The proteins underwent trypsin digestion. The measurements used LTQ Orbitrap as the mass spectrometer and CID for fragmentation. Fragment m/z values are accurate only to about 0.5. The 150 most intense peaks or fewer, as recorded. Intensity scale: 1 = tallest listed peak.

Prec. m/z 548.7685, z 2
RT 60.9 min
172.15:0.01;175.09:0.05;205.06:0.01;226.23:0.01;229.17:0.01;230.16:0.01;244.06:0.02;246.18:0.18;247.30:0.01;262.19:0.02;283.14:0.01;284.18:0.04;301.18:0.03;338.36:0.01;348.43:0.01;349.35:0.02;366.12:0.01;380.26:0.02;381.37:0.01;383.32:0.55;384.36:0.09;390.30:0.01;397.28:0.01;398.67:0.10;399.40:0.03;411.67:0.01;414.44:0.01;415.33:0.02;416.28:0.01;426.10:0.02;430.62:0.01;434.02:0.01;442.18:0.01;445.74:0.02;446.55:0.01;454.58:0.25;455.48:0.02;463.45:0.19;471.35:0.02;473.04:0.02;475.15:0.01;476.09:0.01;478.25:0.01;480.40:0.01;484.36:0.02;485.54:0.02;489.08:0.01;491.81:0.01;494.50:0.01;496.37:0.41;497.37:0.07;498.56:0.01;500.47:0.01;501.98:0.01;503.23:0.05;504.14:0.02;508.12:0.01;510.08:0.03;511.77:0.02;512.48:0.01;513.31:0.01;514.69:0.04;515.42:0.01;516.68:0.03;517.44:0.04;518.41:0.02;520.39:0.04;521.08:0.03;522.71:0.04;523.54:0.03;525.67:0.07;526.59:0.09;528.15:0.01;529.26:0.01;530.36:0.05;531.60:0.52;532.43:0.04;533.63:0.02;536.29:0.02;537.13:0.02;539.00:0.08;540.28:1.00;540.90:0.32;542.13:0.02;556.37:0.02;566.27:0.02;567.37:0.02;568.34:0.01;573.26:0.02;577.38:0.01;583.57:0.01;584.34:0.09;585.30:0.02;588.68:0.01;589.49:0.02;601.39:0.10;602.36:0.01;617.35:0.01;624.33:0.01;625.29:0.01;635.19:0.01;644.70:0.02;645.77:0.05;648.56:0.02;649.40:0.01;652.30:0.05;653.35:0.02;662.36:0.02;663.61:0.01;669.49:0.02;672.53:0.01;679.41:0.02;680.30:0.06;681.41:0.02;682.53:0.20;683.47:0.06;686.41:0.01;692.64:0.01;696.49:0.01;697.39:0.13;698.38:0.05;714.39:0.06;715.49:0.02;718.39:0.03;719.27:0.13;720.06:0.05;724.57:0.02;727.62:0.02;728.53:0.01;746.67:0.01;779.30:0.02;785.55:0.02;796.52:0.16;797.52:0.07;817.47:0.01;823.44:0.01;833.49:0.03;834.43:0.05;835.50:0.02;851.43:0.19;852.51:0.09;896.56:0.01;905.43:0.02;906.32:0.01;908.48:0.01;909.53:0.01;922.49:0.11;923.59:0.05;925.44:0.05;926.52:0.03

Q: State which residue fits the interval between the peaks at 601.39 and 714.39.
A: Subtraction gives 113.00, which matches the residue mass of leucine or isoleucine (L/I) (113.08).

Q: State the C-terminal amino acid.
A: It is arginine (R).

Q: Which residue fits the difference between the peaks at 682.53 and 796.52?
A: The gap comes to 113.99. The residue that fits is asparagine (N), residue mass 114.04.

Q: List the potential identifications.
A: GNENWLHAR
Reliability: very high, 99%

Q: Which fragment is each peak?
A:
175.09: y1
246.18: y2
284.18: b3-NH3
301.18: b3
383.32: y3
384.36: y3 isotope
398.67: y6++
463.45: y7++
496.37: y4
497.37: y4 isotope
584.34: b5-NH3
585.30: b5-NH3 isotope
601.39: b5
602.36: b5 isotope
682.53: y5
683.47: y5 isotope
697.39: b6-NH3
698.38: b6-NH3 isotope
714.39: b6
715.49: b6 isotope
796.52: y6
797.52: y6 isotope
833.49: b7-H2O
834.43: b7-NH3
835.50: b7-NH3 isotope
851.43: b7
852.51: b7 isotope
922.49: b8
923.59: b8 isotope
925.44: y7
926.52: y7 isotope

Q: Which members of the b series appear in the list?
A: b3, b5, b6, b7 and b8.